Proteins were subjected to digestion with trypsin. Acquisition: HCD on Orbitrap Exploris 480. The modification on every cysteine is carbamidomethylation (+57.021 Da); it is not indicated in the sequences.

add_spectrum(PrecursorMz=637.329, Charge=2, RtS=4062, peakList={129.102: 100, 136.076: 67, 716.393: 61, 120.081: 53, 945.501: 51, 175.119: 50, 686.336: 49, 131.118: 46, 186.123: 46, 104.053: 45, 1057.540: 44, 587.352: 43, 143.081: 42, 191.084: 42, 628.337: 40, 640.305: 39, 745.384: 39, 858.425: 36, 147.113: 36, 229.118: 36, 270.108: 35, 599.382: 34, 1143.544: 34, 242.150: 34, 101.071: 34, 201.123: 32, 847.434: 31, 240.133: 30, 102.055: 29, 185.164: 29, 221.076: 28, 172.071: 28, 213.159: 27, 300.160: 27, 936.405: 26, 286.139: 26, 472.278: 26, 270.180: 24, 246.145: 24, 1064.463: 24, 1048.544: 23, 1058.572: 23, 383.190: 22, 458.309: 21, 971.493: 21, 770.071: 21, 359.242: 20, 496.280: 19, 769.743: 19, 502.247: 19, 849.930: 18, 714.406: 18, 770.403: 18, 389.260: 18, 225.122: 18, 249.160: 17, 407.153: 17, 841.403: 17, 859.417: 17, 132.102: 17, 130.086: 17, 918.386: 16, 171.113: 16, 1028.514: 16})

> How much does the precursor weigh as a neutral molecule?
From (m/z − 1.00728) × 2 we get 1272.643 Da.

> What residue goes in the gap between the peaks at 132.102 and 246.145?
The gap equals 114.043 and corresponds to asparagine (N), which has a residue mass of 114.043.

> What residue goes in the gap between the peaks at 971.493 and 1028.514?
With a residue mass of 57.021, glycine (G) matches the gap of 57.021.

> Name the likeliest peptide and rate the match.
GKNPENFALGNI
P(correct): 99%

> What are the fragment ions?
102.06 -> imm E; 120.08 -> imm F; 132.10 -> y1; 186.12 -> b2; 229.12 -> y2-NH3; 246.15 -> y2; 286.14 -> y3-NH3; 640.31 -> b6; 971.49 -> b9; 1028.51 -> b10
Apparently also in the isolation window: ETGRVDYDQMEEVALR [z=3] - 175.12 -> y1; 359.24 -> y3; 458.31 -> y4; 587.35 -> y5; 716.39 -> y6; 847.43 -> y7; 936.41 -> b8; 1064.46 -> b9